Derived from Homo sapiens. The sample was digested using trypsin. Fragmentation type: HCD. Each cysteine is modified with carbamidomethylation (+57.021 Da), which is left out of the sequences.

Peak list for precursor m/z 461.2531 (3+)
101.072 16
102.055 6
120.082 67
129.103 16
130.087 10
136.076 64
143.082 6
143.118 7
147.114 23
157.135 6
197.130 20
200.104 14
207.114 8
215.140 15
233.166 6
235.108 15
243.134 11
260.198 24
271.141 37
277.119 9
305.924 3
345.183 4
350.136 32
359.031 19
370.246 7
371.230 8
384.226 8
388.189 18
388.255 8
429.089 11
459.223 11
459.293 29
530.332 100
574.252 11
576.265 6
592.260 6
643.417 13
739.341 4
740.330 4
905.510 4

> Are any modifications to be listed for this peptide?
No modifications to list.

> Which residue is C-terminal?
It is lysine (K).

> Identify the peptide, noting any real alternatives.
ELYADFIAAQIK
Posterior probability: 99%
Not ruled out: -

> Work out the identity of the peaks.
530.332 is y5 | 120.082 is imm(F) | 136.076 is imm(Y) | 271.141 is AAQ internal | 350.136 is YAD internal | 459.293 is y4 | 260.198 is y2 | 147.114 is y1 | 388.189 is b3-H2O | 129.103 is y1-H2O | 101.072 is imm(Q) | 215.140 is a2 | 235.108 is YA internal | 200.104 is AQ internal | 643.417 is y6 | 243.134 is b2 | 459.223 is b4-H2O | 574.252 is b5-H2O | 130.087 is y1-NH3 | 384.226 is IAAQ internal | 371.230 is y3-NH3 | 207.114 is YA-CO internal | 388.255 is y3 | 370.246 is y3-H2O | 143.082 is AA internal | 592.260 is b5 | 102.055 is a1 | 739.341 is b6 | 905.510 is y8

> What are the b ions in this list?
b2, b5 and b6.

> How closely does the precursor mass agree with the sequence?
Theoretical m/z 461.2502; mass error +6.2 ppm.